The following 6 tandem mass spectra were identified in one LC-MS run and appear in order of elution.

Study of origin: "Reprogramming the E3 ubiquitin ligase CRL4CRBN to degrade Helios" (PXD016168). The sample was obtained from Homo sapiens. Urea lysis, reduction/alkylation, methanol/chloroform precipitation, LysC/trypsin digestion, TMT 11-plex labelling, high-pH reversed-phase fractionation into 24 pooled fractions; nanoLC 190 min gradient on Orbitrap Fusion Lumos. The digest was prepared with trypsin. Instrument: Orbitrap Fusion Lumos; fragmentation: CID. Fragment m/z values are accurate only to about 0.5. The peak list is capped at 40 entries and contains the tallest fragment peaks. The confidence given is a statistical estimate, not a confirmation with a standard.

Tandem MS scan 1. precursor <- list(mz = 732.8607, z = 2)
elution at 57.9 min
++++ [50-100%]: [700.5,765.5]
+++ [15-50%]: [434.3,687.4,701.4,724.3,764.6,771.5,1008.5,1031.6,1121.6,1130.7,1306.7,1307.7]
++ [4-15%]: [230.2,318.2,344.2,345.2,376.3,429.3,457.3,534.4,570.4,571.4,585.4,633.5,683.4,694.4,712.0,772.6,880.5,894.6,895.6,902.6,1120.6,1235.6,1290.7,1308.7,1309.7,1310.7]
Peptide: (tmt)-NLQDAMQ(deam)VC(cam)R
Reliability: very high
Alternative assignments: none
Precursor error: +0.3 ppm
Residues whose order the peaks leave open: none
Labelled peaks:
- 434.3: y(3)
- 694.4: y(5)
- 765.5: y(6)
- 880.5: y(7)
- 1008.5: y(8)
- 1121.6: y(9)
- 344.2: b(1)
- 457.3: b(2)
- 585.4: b(3)
- 700.5: b(4)
- 771.5: b(5)
- 902.6: b(6)
- 1031.6: b(7)
- 1130.7: b(8)
- 1290.7: b(9)
- 318.2: y(2)-NH3
- 683.4: b(4)-NH3
- 429.3: a(2)
- 724.3: p-H2O(2+)
- 701.4: b(4) 13C
- 772.6: b(5) 13C

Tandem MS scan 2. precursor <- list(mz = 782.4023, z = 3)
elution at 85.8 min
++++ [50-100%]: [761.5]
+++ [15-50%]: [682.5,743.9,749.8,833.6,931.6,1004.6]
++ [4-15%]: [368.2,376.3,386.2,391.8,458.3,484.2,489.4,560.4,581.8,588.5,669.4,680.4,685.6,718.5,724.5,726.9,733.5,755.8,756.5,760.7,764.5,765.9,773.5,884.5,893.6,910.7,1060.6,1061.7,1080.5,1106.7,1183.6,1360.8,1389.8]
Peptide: (tmt)-SS(ph)PVPYQDHDQPPVLK(tmt)
Reliability: high
Alternative assignments: (tmt)-S(ph)SPVPYQDHDQPPVLK(tmt), very low
The peaks do not settle the modification site.
Precursor error: -0.8 ppm
Residues whose order the peaks leave open: S1-S2, P3-V4, P5-D8, H9-D10
Labelled peaks for the leading candidate:
- 376.3: y(1)
- 489.4: y(2)
- 588.5: y(3)
- 685.6: y(4)
- 391.8: y(5)(2+)
- 910.7: y(6)
- 581.8: y(8)(2+)
- 833.6: y(12)(2+)
- 931.6: y(14)(2+)
- 484.2: b(2)
- 680.4: b(4)
- 1183.6: b(8)
- 718.5: b(10)(2+)
- 764.5: y(5)-H2O
- 893.6: y(6)-NH3
- 386.2: b(2)-H3PO4
- 669.4: b(10)-H3PO4(2+)
- 733.5: b(11)-H3PO4(2+)
- 773.5: b(11)-H2O(2+)
- 749.8: p-H3PO4(3+)

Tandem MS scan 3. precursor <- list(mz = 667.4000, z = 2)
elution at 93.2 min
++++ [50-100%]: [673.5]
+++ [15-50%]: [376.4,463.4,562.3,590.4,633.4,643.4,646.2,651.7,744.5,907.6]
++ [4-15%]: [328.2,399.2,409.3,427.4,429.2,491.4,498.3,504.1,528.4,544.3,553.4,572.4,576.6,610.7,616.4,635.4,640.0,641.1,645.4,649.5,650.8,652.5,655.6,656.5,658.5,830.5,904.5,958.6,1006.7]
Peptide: EVVVYAPLSK(tmt)
Reliability: very high
Alternative assignments: none
Precursor error: -0.1 ppm
Residues whose order the peaks leave open: E1-V2
Labelled peaks:
- 376.4: y(1)
- 463.4: y(2)
- 576.6: y(3)
- 673.5: y(4)
- 744.5: y(5)
- 907.6: y(6)
- 1006.7: y(7)
- 504.1: y(7)(2+)
- 553.4: y(8)(2+)
- 328.2: b(3)
- 427.4: b(4)
- 590.4: b(5)
- 958.6: b(9)
- 655.6: y(4)-H2O
- 409.3: b(4)-H2O
- 572.4: b(5)-H2O
- 643.4: b(6)-H2O
- 399.2: a(4)
- 633.4: a(6)
- 658.5: p-H2O(2+)

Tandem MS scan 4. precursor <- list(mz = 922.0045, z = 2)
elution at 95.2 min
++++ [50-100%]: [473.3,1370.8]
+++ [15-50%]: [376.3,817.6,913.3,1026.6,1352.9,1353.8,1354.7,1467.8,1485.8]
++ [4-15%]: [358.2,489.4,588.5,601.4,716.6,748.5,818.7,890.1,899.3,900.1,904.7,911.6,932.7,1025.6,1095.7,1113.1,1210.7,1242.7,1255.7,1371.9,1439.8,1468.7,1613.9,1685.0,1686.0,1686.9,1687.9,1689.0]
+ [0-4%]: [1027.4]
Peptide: (tmt)-QN(deam)QFYDTQVIK(tmt)
Reliability: high
Alternative assignments: none
Precursor error: +0.8 ppm
Residues whose order the peaks leave open: none
Labelled peaks:
- 376.3: y(1)
- 489.4: y(2)
- 588.5: y(3)
- 716.6: y(4)
- 817.6: y(5)
- 932.7: y(6)
- 1095.7: y(7)
- 1242.7: y(8)
- 1370.8: y(9)
- 1485.8: y(10)
- 358.2: b(1)
- 473.3: b(2)
- 601.4: b(3)
- 748.5: b(4)
- 911.6: b(5)
- 1026.6: b(6)
- 1255.7: b(8)
- 1354.7: b(9)
- 1467.8: b(10)
- 1352.9: y(9)-H2O
- 1353.8: y(9)-NH3
- 1439.8: a(10)
- 913.3: p-H2O(2+)
- 818.7: y(5) 13C
- 1027.4: b(6) 13C
- 1371.9: y(9) 13C

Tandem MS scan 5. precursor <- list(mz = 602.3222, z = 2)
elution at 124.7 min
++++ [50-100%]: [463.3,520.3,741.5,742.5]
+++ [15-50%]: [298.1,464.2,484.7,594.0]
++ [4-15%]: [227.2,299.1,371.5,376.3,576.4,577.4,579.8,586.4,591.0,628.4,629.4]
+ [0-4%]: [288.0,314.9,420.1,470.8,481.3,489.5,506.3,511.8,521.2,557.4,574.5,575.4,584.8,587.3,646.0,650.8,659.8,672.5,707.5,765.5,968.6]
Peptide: (tmt)-HNFLPEAF
Reliability: high
Alternative assignments: none
Precursor error: +1.0 ppm
Cleavage: one end was not made by the enzyme
Residues whose order the peaks leave open: H1-N2, P5-E6, A7-F8
Labelled peaks:
- 463.3: y(4)
- 576.4: y(5)
- 481.3: b(2)
- 628.4: b(3)
- 741.5: b(4)
- 484.7: b(6)(2+)

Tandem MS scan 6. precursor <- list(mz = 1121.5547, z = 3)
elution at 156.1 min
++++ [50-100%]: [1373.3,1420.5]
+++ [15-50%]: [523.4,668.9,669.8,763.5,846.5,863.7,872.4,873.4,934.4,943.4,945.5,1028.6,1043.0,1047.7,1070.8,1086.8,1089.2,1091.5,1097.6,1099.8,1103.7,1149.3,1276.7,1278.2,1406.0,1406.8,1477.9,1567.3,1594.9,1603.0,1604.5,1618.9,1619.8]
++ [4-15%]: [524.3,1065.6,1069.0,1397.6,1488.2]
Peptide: (tmt)-ASYPC(cam)MSLHGGIDQYDRDSIINDFK(tmt) at M+2
Reliability: high
Alternative assignments: none
Residues whose order the peaks leave open: A1-Y3, P4-H9, G10-D13, Q14-D16, S19-D23, F24-K25
Labelled peaks:
- 523.4: y(2)
- 1065.6: y(7)
- 668.9: y(9)(2+)
- 872.4: y(12)(2+)
- 1043.0: y(16)(2+)
- 1406.0: y(22)(2+)
- 1276.7: b(9)
- 1618.9: b(13)
- 1091.5: b(17)(2+)
- 1047.7: y(7)-H2O
- 524.3: y(2) 13C